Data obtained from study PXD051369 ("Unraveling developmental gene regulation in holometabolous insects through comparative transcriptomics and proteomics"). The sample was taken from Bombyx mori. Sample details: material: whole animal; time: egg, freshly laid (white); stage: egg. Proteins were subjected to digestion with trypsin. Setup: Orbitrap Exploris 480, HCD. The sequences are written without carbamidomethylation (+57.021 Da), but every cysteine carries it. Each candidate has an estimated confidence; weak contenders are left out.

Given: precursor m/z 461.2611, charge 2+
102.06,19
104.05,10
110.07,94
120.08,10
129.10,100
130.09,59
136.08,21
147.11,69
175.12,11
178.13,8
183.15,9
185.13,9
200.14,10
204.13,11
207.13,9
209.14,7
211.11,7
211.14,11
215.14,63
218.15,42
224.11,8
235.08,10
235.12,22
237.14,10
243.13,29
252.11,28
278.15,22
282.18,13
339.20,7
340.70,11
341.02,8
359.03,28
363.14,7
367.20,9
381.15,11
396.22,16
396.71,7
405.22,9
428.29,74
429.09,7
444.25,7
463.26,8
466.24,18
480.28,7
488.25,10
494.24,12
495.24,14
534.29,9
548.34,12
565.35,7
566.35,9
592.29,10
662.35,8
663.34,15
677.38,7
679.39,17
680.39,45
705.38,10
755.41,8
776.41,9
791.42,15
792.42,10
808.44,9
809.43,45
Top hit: LENHPLAK - almost certain
PTMs: none
Elemental formula: C41H68N12O12
Error: -0.3 ppm
Cleavages seen: 6 of 7
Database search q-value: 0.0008
Measured neutral mass: 920.508 Da
Labelled peaks:
- 147.11: y(1)
- 218.15: y(2)
- 428.29: y(4)
- 565.35: y(5)
- 679.39: y(6)
- 808.44: y(7)
- 243.13: b(2)
- 494.24: b(4)
- 129.10: y(1)-H2O
- 130.09: y(1)-NH3
- 200.14: y(2)-H2O
- 215.14: a(2)
- 466.24: a(4)
- 282.18: int(PLA)
- 363.14: int(ENH-H2O)
- 381.15: int(ENH)
- 102.06: Imm-E
- 110.07: Imm-H